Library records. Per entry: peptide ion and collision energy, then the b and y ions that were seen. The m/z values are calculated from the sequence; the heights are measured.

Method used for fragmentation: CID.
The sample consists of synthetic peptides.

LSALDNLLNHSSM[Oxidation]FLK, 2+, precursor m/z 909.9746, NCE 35
ion at 260.197, 34 y2;
ion at 272.160, 62 b3;
ion at 385.245, 52 b4;
ion at 407.265, 173 y3;
ion at 490.237, 71 y8^2;
ion at 500.271, 228 b5;
ion at 546.296, 31 b10^2;
ion at 554.301, 106 y4;
ion at 603.321, 36 y10^2;
ion at 614.314, 133 b6;
ion at 633.328, 54 b12^2;
ion at 641.333, 340 y5;
ion at 660.342, 753 y11^2;
ion at 706.846, 147 b13^2;
ion at 717.856, 159 y12^2;
ion at 727.398, 259 b7;
ion at 728.365, 587 y6;
ion at 774.398, 440 y13^2;
ion at 780.380, 309 b14^2;
ion at 809.917, 557 y14^2;
ion at 836.922, 111 b15^2;
ion at 840.483, 140 b8;
ion at 853.433, 305 y15^2;
ion at 865.424, 601 y7;
ion at 954.525, 96 b9;
ion at 979.467, 873 y8;
ion at 1091.584, 409 b10;
ion at 1092.551, 1000 y9;
ion at 1178.616, 211 b11;
ion at 1205.635, 219 y10;
ion at 1265.648, 129 b12;
ion at 1319.678, 544 y11;
ion at 1412.684, 145 b13;
ion at 1434.705, 211 y12;
ion at 1547.789, 19 y13;
ion at 1559.752, 137 b14;
ion at 1618.826, 16 y14;
ion at 1672.836, 205 b15;
ion at 1705.858, 3 y15

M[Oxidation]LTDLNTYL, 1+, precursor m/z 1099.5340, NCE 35
ion at 362.174, 34 b3;
ion at 396.213, 8 y3;
ion at 477.201, 114 b4;
ion at 510.256, 20 y4;
ion at 590.285, 323 b5;
ion at 623.340, 86 y5;
ion at 704.328, 241 b6;
ion at 738.367, 24 y6;
ion at 805.376, 462 b7;
ion at 839.415, 73 y7;
ion at 968.439, 1000 b8

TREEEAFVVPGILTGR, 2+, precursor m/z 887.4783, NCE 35
ion at 258.156, 30 b2;
ion at 333.188, 19 y3;
ion at 387.199, 72 b3;
ion at 446.272, 81 y4;
ion at 456.287, 12 y9^2;
ion at 516.241, 273 b4;
ion at 531.267, 20 b9^2;
ion at 559.356, 34 y5;
ion at 565.340, 26 y11^2;
ion at 608.304, 13 b11^2;
ion at 616.378, 65 y6;
ion at 645.284, 380 b5;
ion at 664.846, 25 b12^2;
ion at 694.383, 33 y13^2;
ion at 713.430, 1000 y7;
ion at 716.321, 94 b6;
ion at 721.388, 23 b13^2;
ion at 800.422, 42 b15^2;
ion at 812.499, 472 y8;
ion at 836.954, 90 y15^2;
ion at 863.389, 128 b7;
ion at 911.567, 311 y9;
ion at 962.458, 337 b8;
ion at 1058.636, 315 y10;
ion at 1061.526, 779 b9;
ion at 1129.673, 665 y11;
ion at 1158.579, 43 b10;
ion at 1215.600, 64 b11;
ion at 1258.715, 382 y12;
ion at 1328.684, 98 b12;
ion at 1387.758, 109 y13;
ion at 1441.769, 60 b13;
ion at 1516.801, 219 y14;
ion at 1542.816, 16 b14;
ion at 1599.838, 73 b15